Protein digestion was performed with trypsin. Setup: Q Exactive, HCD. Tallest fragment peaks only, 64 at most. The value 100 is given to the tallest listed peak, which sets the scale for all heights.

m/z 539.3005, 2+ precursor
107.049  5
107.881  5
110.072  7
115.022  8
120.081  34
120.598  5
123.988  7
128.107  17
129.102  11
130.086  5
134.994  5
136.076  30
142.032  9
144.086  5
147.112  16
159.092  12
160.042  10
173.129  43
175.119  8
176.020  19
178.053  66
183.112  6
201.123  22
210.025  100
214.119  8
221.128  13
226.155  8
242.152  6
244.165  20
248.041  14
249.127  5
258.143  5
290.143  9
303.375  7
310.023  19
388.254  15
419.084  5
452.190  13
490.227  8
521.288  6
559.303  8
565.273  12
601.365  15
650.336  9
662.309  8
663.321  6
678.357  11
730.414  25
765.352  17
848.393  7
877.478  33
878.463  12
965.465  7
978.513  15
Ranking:
1. VTFENVLQK (confidence 99%)
PTMs: none
Monoisotopic mass: 1076.5866 Da
Precursor mass error: -0.2 ppm
Explained intensity: 32%
Bonds covered: 6 of 8
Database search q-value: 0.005
Order not shown by the fragments: V1-T2, L7-Q8
Peak identities: {"y1": 147.112, "y3": 388.254, "y4^2+": 244.165, "y5": 601.365, "y6": 730.414, "y7": 877.478, "b2": 201.123, "y1-18": 129.102, "y1-17": 130.086, "y2-17": 258.143, "b2-18": 183.112, "a2": 173.129, "int FENV": 490.227, "imm. F": 120.081}